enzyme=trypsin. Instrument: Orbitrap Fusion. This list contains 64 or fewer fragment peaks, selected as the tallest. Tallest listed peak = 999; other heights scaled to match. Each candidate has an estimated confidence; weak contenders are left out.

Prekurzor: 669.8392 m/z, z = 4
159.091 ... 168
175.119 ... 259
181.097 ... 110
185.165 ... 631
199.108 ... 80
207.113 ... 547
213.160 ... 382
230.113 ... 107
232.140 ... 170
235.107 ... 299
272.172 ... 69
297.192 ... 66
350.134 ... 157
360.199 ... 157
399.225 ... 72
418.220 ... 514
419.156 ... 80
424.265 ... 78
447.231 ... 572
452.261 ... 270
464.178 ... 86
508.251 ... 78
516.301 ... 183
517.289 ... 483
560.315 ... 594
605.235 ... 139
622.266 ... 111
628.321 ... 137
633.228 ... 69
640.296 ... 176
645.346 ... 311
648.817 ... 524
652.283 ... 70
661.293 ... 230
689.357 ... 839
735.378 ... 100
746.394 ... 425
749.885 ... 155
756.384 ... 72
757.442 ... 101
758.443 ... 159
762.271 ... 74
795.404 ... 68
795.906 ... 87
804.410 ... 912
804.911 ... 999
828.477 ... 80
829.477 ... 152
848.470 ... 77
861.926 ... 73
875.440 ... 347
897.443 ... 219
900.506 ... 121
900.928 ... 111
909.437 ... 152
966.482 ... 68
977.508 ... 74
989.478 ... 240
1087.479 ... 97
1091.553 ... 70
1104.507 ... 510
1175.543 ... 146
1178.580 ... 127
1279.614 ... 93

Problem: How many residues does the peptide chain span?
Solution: Number of residues: 24.

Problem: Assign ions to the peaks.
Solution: {"y1": 175.119, "y3": 418.220, "y4": 517.289, "y5": 645.346, "y6": 746.394, "y13²⁺": 749.885, "b4": 452.261, "b7": 735.378, "b8": 848.470, "b9": 977.508, "b10": 1091.553, "b11": 1178.580, "b17²⁺": 909.437, "y5-NH3": 628.321, "b2-NH3": 199.108, "b3-H2O": 297.192, "b17-NH3²⁺": 900.928, "a4": 424.265, "internal PGEIEN": 640.296, "imm(W)": 159.091}

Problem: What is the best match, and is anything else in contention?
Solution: SKVHPGEIENSPPKDDSITQVGWR [99%]

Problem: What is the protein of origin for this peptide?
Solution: Type I secretion target repeat protein (SPO3673, Q5LM90, Ruegeria pomeroyi), residues 315 to 338.

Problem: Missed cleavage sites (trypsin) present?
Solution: 2, namely after K2 and K14.